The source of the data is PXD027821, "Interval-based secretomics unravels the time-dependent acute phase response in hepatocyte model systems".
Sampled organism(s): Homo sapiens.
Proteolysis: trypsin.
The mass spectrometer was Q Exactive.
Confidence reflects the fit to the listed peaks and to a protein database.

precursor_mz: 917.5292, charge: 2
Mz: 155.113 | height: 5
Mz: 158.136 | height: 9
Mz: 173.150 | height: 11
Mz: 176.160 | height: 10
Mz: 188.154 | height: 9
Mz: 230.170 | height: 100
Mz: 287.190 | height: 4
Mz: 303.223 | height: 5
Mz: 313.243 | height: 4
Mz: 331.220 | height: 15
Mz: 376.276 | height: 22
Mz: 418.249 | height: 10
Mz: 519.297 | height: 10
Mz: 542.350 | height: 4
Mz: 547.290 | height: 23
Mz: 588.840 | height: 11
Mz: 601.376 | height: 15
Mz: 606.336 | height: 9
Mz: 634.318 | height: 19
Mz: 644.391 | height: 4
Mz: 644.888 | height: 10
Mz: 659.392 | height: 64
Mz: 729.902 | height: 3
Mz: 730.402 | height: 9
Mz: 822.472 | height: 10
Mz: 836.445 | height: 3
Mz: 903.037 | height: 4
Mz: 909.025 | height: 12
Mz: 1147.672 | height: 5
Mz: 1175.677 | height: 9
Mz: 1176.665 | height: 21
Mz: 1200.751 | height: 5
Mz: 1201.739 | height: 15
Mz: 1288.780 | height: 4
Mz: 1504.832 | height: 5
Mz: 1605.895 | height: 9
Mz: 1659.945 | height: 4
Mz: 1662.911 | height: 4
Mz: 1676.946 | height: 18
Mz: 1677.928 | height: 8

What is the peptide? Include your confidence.
1) (tmt)-TSESPSK(tmt)PGEK(tmt), probability 99%

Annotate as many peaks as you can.
230.170 -> cleaved tag | 303.223 -> a1 | 331.220 -> b1 | 376.276 -> y1 | 418.249 -> b2 | 519.297 -> a3 | 542.350 -> int PSK(tmt) | 547.290 -> b3 | 606.336 -> a4 | 634.318 -> b4 | 644.391 -> y8^2+ | 659.392 -> y4 | 729.902 -> b10^2+ | 909.025 -> prec-NH3^2+ | 1147.672 -> a7 | 1175.677 -> b7 | 1200.751 -> y7

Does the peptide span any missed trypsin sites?
No missed sites.